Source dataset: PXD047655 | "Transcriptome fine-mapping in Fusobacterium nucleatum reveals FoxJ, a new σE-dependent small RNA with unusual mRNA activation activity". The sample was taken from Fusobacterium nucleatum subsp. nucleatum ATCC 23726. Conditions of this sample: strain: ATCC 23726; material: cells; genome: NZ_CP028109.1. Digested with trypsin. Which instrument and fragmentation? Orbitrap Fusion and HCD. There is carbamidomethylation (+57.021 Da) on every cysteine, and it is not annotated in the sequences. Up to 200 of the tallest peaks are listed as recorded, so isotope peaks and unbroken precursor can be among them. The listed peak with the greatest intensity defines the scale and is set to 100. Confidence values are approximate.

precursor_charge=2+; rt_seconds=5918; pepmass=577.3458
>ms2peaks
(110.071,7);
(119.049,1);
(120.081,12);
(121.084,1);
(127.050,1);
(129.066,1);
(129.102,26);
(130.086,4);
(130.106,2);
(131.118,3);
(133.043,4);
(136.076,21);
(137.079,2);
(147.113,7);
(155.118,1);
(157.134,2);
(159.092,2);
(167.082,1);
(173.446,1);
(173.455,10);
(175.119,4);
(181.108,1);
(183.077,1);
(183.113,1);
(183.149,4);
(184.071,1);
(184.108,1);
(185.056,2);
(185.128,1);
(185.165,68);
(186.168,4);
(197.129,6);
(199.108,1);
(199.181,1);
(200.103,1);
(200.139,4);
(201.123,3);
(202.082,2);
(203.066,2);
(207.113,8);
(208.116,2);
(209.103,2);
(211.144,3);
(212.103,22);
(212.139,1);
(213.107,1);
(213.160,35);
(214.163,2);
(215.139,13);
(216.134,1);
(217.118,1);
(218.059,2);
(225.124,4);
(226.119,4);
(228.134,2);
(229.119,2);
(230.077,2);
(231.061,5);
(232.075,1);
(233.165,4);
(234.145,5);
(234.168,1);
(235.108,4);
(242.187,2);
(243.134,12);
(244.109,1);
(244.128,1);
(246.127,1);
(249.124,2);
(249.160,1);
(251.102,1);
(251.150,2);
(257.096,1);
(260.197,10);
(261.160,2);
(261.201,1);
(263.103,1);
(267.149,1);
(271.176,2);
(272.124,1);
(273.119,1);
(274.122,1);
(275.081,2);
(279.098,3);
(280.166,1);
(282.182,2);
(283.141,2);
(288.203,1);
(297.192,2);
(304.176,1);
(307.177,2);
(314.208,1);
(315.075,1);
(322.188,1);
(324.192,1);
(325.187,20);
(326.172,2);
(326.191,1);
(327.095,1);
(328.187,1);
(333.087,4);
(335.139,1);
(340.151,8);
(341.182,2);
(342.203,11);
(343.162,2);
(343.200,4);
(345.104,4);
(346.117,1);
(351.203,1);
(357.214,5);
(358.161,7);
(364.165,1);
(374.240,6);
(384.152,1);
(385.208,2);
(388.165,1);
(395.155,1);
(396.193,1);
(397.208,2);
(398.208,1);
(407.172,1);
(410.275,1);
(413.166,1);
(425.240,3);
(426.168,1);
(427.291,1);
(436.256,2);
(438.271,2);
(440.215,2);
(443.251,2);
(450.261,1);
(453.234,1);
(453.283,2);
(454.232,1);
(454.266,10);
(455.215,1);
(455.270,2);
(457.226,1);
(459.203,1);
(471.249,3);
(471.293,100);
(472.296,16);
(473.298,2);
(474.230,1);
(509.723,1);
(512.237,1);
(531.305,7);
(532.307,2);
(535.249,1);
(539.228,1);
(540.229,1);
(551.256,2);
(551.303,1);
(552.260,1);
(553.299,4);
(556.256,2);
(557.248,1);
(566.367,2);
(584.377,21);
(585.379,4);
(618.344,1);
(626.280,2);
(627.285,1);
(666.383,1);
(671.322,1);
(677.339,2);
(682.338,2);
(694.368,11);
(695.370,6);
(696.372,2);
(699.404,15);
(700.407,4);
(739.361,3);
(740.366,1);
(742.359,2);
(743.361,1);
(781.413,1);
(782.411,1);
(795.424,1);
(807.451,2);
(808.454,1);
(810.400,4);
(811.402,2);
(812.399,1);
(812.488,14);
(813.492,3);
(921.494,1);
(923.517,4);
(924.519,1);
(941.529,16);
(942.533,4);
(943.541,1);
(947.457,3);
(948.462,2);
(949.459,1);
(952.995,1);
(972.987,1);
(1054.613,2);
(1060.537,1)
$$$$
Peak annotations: 129.102 -> y1-H2O; 130.086 -> y1-NH3; 130.106 -> y1-H2O M+1; 147.113 -> y1; 183.149 -> int(IP-CO); 184.108 -> int(PN-CO); 185.165 -> a2; 186.168 -> a2 M+1; 200.139 -> int(NL-CO); 201.123 -> int(ID-CO); 211.144 -> int(IP); 212.103 -> int(PN); 213.107 -> int(PN) M+1; 213.160 -> b2; 214.163 -> b2 M+1; 215.139 -> int(LE-CO); 225.124 -> int(LE-H2O); 228.134 -> int(NL); 229.119 -> int(ID); 242.187 -> y2-H2O; 243.134 -> int(LE); 260.197 -> y2; 261.201 -> y2 M+1; 314.208 -> a3; 324.192 -> b3-H2O; 325.187 -> int(IPN); 326.172 -> int(DIP); 326.191 -> int(IPN) M+1; 340.151 -> int(EID-H2O); 342.203 -> b3; 357.214 -> y3-NH3; 358.161 -> int(EID); 374.240 -> y3; 438.271 -> int(IPNL); 440.215 -> int(DIPN); 453.283 -> y4-H2O; 454.266 -> y4-NH3; 455.270 -> y4-NH3 M+1; 471.293 -> y4; 472.296 -> y4 M+1; 473.298 -> y4 M+2; 584.377 -> y5; 585.379 -> y5 M+1; 699.404 -> y6; 700.407 -> y6 M+1; 812.488 -> y7; 813.492 -> y7 M+1; 923.517 -> y8-H2O; 924.519 -> y8-H2O M+1; 941.529 -> y8; 942.533 -> y8 M+1; 943.541 -> y8 M+2; 1054.613 -> y9
Best hit: VLEIDIPNLK
Match confidence: secure, 99%
Close rivals: none
Elemental formula: C53H92N12O16
Monoisotopic mass: 1152.6754 Da
Error: +1.4 ppm
Intensity explained: 63%
Bonds covered: 9 of 9
Protein match: DNA-binding transcriptional regulator NtrC (HMPREF0397_1031, D5RCU6)
Location: 297-306
Protein's organism: Fusobacterium nucleatum
Residues the ladder does not order: none
Further peaks fit a co-eluting peptide: ICGDKPLACNILHALNDYSK/4 at m/z 576.29, with 234.145 -> y2; 274.122 -> b2; 397.208 -> y3; 512.237 -> y4; 626.280 -> y5; 671.322 -> b6; 739.361 -> y6; 810.400 -> y7; 947.457 -> y8; 1060.537 -> y9